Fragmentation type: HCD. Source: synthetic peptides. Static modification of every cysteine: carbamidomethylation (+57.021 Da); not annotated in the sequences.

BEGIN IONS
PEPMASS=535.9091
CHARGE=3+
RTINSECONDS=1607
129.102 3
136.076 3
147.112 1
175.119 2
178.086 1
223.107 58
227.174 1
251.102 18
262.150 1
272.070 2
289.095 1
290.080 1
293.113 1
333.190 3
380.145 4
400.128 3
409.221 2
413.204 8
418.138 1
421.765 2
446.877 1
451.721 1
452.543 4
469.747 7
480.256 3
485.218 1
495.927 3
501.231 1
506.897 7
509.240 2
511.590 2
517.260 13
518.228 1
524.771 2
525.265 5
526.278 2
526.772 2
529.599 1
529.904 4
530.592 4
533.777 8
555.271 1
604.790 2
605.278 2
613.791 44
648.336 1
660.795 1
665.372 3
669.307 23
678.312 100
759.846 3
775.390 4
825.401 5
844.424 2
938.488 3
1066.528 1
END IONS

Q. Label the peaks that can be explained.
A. 175.119 [y1+ +R], 262.150 [y2+ +S], 409.221 [y3+ +F], 480.256 [y4+ +A], 665.372 [y6+ +GK], 333.190 [y6++], 825.401 [y7+ +C], 413.204 [y7++], 938.488 [y8+ +I], 469.747 [y8++], 533.777 [y9++ +Q], 613.791 [y10++ +C], 678.312 [y11++ +E], 452.543 [y11+++], 759.846 [y12++ +Y], 506.897 [y12+++], 251.102 [b2+ +SY], 380.145 [b3+ +E], 524.771 [y9-H2O++], 525.265 [y9-NH3++], 604.790 [y10-H2O++], 605.278 [y10-NH3++], 669.307 [y11-H2O++], 223.107 [a2+], 529.904 [precursor-H2O+++], 272.070 [internal EC-H2O], 289.095 [internal CQ], 290.080 [internal EC], 293.113 [internal YE], 400.128 [internal ECQ-H2O], 418.138 [internal ECQ], 136.076 [immonium Y]

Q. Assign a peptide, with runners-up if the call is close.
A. SYECQICGKAFSR
Confidence in the match: very strong